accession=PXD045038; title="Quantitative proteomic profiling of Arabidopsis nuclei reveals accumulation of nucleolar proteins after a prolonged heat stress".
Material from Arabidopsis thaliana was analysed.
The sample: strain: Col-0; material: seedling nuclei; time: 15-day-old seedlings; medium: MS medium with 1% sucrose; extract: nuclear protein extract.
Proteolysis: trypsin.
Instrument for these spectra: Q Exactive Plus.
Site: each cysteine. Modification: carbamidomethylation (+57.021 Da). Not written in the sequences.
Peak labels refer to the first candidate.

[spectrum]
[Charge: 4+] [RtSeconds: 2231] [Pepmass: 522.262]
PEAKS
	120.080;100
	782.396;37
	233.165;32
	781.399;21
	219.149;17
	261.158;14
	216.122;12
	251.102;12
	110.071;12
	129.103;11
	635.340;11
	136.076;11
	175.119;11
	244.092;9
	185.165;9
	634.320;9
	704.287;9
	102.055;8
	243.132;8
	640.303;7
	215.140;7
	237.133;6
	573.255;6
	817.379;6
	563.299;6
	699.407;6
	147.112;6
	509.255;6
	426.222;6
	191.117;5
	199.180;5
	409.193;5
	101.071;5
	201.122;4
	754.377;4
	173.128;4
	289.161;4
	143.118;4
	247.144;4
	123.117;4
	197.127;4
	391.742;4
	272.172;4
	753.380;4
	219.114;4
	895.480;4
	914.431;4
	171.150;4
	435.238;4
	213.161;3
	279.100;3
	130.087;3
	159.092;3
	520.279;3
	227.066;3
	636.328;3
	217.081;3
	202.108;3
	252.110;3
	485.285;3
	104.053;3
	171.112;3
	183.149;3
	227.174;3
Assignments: 102.055 E immonium | 104.053 M immonium | 110.071 H immonium | 120.080 F immonium | 175.119 y(1) | 219.149 a(2) | 247.144 b(2) | 289.161 y(2) | 409.193 y(6)(2+) | 426.222 y(3) | 509.255 y(4)-64 | 573.255 y(4) | 704.287 y(5) | 753.380 y(6)-64 | 817.379 y(6) | 914.431 b(8)
Candidate sequences: {"FVVHNTSELELLMM[Oxidation]HNR": "95%"}
Modifications: oxidation on M14; Formula: C90H144N26O27S2; Calculated mass: 2085.0136 Da; Share of listed intensity explained: 37%; Cleavages seen: 8 of 16; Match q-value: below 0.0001; Observed mass: 2085.019 Da; Order not fixed by the main ion series: F1-V2, V3-E8, L9-L11